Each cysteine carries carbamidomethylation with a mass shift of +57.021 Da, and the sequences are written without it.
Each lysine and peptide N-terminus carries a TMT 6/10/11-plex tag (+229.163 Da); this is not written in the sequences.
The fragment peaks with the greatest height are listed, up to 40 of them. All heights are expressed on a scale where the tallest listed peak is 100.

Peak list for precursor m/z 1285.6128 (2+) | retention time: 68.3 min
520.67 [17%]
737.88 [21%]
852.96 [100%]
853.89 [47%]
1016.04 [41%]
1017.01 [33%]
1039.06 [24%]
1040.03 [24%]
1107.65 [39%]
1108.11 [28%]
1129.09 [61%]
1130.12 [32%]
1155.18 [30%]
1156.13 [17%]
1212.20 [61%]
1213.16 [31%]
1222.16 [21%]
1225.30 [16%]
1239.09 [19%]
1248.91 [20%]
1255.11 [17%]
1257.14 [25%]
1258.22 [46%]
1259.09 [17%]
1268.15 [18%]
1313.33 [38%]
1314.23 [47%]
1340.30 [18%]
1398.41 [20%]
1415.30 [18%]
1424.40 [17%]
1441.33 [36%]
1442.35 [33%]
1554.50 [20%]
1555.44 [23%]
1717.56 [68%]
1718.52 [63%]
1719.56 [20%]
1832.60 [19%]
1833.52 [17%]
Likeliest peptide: DYTEDYIQTGPGQLYAYSTR
Confidence in the match: strong, 90%
Alternative assignments: none close
Calculated monoisotopic mass: 2569.2176 Da; Organism: Homo sapiens; Order taken from the database: D1-E4, P11-R20
Assigned peaks:
ion	m/z
b4	737.88
b5	852.96
b5 isotope	853.89
b6	1016.04
b6 isotope	1017.01
b7	1129.09
b7 isotope	1130.12
y10	1155.18
y10 isotope	1156.13
y11	1212.20
y11 isotope	1213.16
b8-H2O	1239.09
b8	1257.14
y12	1313.33
b9-H2O	1340.30
b10-NH3	1398.41
b10	1415.30
y13-NH3	1424.40
y13	1441.33
y13 isotope	1442.35
y14	1554.50
y14 isotope	1555.44
y15	1717.56
y15 isotope	1718.52
y16	1832.60
y16 isotope	1833.52

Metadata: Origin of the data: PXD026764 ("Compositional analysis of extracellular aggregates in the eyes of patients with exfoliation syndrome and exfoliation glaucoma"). The sample was prepared from Homo sapiens. Sample details: material: lens capsule; fraction: 21% acetonitrile elution step. Digestion of the proteins employed trypsin. Instrument: Orbitrap Fusion (fragmentation by CID). Fragment tolerance: 0.5 m/z.